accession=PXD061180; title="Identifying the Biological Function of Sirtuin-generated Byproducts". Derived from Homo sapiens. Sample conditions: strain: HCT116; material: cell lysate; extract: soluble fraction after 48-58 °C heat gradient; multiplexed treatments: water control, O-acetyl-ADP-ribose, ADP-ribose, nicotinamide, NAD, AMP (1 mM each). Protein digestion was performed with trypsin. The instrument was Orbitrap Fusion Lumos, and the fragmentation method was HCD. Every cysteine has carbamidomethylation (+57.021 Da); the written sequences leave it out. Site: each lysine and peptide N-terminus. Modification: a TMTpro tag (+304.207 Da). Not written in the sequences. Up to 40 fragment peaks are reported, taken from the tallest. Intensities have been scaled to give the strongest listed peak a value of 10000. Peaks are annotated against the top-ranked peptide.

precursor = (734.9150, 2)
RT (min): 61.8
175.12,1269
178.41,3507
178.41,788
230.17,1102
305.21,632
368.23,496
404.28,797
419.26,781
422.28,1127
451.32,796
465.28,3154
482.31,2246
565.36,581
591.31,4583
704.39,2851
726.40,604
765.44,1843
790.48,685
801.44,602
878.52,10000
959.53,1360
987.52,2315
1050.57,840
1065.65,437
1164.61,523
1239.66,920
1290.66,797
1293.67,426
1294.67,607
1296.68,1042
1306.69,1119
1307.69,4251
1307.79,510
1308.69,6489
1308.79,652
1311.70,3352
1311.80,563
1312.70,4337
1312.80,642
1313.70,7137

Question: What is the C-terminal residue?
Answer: That is arginine (R).

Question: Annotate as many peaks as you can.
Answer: y1 (175.12); tag ion (305.21); y3-17 (368.23); b1 (419.26); y4-17 (465.28); y4 (482.31); b3 (591.31); b4 (704.39); p-17(2+) (726.40); y6 (765.44); b5 (801.44); y7 (878.52); a6 (959.53); b6 (987.52); y9 (1050.57)

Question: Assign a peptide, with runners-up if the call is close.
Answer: NGDLPWPPLR (confidence 99%)

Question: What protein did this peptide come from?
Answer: Dihydrofolate reductase (DHFR, P00374), residues 20 to 29.

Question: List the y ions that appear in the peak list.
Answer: y1, y4, y6, y7 and y9.

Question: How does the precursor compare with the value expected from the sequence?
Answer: Calculated m/z 734.9152 implies an error of -0.3 ppm.